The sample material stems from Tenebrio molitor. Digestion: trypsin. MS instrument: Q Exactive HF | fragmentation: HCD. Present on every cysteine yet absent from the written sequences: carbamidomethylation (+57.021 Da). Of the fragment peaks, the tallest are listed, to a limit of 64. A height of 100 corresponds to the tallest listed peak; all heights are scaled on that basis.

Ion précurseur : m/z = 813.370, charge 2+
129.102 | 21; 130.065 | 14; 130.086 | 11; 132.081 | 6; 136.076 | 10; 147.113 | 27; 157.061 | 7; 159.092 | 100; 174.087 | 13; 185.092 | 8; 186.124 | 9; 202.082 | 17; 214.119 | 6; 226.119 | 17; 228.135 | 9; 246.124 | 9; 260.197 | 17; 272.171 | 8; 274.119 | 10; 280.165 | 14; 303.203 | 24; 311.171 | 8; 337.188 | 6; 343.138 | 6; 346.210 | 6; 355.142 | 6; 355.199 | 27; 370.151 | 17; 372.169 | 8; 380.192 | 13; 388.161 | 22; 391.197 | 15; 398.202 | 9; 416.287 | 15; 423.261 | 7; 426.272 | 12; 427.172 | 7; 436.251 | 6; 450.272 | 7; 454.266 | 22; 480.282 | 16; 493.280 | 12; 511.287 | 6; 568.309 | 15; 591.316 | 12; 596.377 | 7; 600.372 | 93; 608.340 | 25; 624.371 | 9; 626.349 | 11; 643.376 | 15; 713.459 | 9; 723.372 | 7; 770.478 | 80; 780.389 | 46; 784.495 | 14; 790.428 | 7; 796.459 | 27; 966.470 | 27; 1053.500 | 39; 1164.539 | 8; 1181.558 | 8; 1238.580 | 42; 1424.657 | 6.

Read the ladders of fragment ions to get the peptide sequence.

The precursor is at m/z 813.370, its charge is 2+, and its neutral mass is 1624.725 Da.

y ions read from the C-terminal end; the starting point is water plus a proton (19.018):
y1 147.113: +128.095 = K
y2 260.197: +113.084 = L/I
y3 423.261: +163.064 = Y
y4 480.282: +57.021 = G
y5 608.340: +128.058 = Q
y6 723.372: +115.032 = D
y7 780.389: +57.017 = G
y8 966.470: +186.081 = W
y9 1053.500: +87.030 = S
y10 1181.558: +128.058 = Q
y11 1238.580: +57.022 = G
y12 1424.657: +186.077 = W
Gap between the last y ion and the whole peptide (MH+): 201.08 = tentatively N + S, order unknown

In the b series, reading runs from the N-terminus and begins at a proton (1.007):
b2 202.082: +201.075 = tentatively N + S, order unknown
b3 388.161: +186.079 = W

Result: [201.075 Da]WGQSWGDQGYLK, incomplete where a mass is shown. Mass does not tell L from I, so L stands for either.

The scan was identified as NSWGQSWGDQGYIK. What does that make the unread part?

NS accounts for the 201.075 gap (calc. 201.075).
Peptide mass: 1624.727 Da (calculated).

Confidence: 0.99
Explained peaks:
ion	m/z
imm(W)	159.092
y7	780.389
y11	1238.580
y9	1053.500
y1	147.113
y8	966.470
y5	608.340
b3	388.161
y1-H2O	129.102
b2	202.082
y2	260.197
b3-H2O	370.151
y4	480.282
a2	174.087
y5-NH3	591.316
y1-NH3	130.086
imm(Y)	136.076
int. SW	274.119
int. SW-CO	246.124
y10-NH3	1164.539
int. WGQ	372.169
y10	1181.558
y6	723.372
b4-H2O	427.172
y3	423.261
y12	1424.657